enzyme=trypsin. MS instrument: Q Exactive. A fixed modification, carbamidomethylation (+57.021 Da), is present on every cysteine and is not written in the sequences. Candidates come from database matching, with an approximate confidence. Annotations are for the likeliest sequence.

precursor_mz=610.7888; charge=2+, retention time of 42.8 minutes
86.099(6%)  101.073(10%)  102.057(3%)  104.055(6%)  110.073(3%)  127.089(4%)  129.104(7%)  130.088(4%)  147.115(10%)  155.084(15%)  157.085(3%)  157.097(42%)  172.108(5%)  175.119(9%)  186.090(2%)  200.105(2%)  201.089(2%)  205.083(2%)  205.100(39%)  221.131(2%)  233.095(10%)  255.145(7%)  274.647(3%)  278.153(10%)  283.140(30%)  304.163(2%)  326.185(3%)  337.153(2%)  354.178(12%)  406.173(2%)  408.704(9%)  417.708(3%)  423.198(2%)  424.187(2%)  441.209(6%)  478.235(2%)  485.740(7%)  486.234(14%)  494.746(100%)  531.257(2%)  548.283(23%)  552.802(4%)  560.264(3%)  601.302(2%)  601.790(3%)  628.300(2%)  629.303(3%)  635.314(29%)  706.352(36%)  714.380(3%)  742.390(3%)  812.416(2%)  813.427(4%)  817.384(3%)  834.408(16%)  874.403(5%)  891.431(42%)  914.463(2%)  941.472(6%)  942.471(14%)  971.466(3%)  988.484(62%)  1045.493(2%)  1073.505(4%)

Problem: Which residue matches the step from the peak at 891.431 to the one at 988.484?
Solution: Subtraction gives 97.053, which matches the residue mass of proline (P) (97.053).

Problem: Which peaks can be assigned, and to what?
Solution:
y9^2	494.75
y9	988.48
y8	891.43
a2	205.10
y6	706.35
internal PGQ	283.14
y5	635.31
y4	548.28
y7	834.41
y9-NH3^2	486.23
internal PGQA	354.18
b2	233.10
y1	175.12
y7-H2O^2	408.70
y9-H2O^2	485.74
immonium M	104.06
internal PGQAS	441.21
y8-NH3	874.40
y9-NH3	971.47
y7-NH3	817.38
y7^2	417.71
precursor-H2O^2	601.79
y10^2	560.26
y2	304.16
y4-NH3	531.26

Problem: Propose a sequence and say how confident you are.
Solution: TMPGQASPFER (confidence 0.99)

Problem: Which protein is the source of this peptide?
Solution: Tim44-like domain-containing protein (EHO51_05045, A0A3G8M2K7, Methylocystis rosea), residues 54 to 64 (not unique: other genes encoding it, 1).

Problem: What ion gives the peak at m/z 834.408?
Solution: The peak at m/z 834.408 is the ion y7, which here means the last 7 residues (QASPFER), charge 1+.

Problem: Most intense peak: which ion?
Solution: The signal at m/z 494.746 corresponds to y9^2, namely the last 9 residues (PGQASPFER), charge 2+.

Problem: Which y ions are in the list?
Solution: y1, y2, y4, y5, y6, y7, y8, y9 and y10.